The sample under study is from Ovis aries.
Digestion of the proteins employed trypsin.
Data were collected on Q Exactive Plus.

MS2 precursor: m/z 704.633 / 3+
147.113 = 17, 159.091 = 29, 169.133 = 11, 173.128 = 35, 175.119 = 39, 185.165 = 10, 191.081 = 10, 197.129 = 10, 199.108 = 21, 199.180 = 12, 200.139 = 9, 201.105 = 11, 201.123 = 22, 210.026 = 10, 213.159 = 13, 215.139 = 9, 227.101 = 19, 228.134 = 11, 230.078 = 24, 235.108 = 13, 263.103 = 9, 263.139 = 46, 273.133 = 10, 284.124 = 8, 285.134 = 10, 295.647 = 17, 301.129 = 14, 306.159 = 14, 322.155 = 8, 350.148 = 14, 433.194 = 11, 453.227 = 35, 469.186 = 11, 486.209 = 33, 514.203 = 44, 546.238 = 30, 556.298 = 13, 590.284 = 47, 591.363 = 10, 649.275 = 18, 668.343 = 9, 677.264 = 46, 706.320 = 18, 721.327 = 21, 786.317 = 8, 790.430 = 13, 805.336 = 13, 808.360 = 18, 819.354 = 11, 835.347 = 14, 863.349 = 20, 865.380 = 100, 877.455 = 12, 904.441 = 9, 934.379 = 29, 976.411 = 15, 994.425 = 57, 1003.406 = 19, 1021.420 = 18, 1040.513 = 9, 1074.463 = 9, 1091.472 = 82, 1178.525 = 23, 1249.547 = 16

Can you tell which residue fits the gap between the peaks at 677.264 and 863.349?
Taking the difference yields 186.085, in agreement with tryptophan (W), residue mass 186.079.

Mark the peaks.
175.119 y1+, 306.159 y2+, 453.227 y3+, 590.284 y4+, 295.647 y4++, 721.327 y5+, 808.360 y6+, 865.380 y7+, 433.194 y7++, 994.425 y8+, 1091.472 y9+, 546.238 y9++, 1249.547 y11+, 230.078 b2+, 514.203 b4+, 677.264 b5+, 863.349 b6+, 934.379 b7+, 1021.420 b8+, 976.411 y8-H2O+, 1003.406 b8-H2O+, 486.209 a4+, 649.275 a5+, 835.347 a6+, 199.108 int PE-CO, 227.101 int PE, 273.133 int HY-CO, 284.124 int PEG, 285.134 int FH, 301.129 int HY, 322.155 int YW-CO, 350.148 int YW, 159.091 immonium W

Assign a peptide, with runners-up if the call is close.
DNFHYWASPEGSMHFMR
Conf.: confident, 99%